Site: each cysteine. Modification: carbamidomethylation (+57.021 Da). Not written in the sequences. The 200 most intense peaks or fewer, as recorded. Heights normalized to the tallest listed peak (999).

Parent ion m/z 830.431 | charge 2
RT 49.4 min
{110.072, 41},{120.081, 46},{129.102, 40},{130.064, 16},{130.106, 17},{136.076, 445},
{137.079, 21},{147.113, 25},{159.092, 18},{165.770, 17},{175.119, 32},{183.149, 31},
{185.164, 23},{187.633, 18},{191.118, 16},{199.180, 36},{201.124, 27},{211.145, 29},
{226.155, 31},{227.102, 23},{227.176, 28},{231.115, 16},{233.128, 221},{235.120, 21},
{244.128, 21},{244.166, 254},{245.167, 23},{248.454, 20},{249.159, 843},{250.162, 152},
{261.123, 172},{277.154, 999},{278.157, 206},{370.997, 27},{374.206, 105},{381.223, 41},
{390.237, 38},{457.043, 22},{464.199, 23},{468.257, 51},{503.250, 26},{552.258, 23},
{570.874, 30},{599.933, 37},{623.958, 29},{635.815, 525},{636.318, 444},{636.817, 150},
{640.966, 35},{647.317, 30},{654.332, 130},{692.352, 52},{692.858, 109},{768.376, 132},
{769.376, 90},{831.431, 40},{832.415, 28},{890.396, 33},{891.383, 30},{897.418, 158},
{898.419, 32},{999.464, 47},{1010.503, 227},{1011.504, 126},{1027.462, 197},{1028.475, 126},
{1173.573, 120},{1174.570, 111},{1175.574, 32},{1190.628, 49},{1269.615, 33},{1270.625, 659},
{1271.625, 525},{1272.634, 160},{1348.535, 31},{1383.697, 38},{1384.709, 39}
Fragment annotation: [(147.113, "y1+"), (244.166, "y2+"), (381.223, "y3+"), (468.257, "y4+"), (654.332, "y5+"), (768.376, "y6+"), (897.418, "y7+"), (1010.503, "y8+"), (1173.573, "y9+"), (1270.625, "y10+"), (635.815, "y10++"), (1383.697, "y11+"), (692.352, "y11++"), (277.154, "b2+"), (390.237, "b3+"), (129.102, "y1-H2O+"), (226.155, "y2-H2O+"), (249.159, "a2+"), (183.149, "int LP-CO"), (211.145, "int LP"), (233.128, "int PY-CO"), (235.120, "int HP"), (261.123, "int PY"), (374.206, "int YLP"), (503.250, "int PYLQ(deam)"), (110.072, "immonium H"), (136.076, "immonium Y"), (159.092, "immonium W"), (137.079, "immonium Y iso1"), (245.167, "y2+ iso1"), (250.162, "a2+ iso1"), (278.157, "b2+ iso1"), (636.318, "y10++ iso1"), (636.817, "y10++ iso2"), (769.376, "y6+ iso1"), (898.419, "y7+ iso1"), (1011.504, "y8+ iso1"), (1174.570, "y9+ iso1"), (1175.574, "y9+ iso2"), (1271.625, "y10+ iso1"), (1272.634, "y10+ iso2"), (1384.709, "y11+ iso1")]
Assignment: IYLPYLQ(deam)NWSHPK (98%)
Modifications: deamidation on Q7
Theoretical neutral mass: 1658.8457 Da
Intensity explained: 85%
Protein: Ubiquitin-conjugating enzyme E2 variant 3 (UEVLD, Q8IX04)
Taxon: Homo sapiens

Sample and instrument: The sample comes from Homo sapiens. Digested with trypsin. Fragmentation technique: HCD.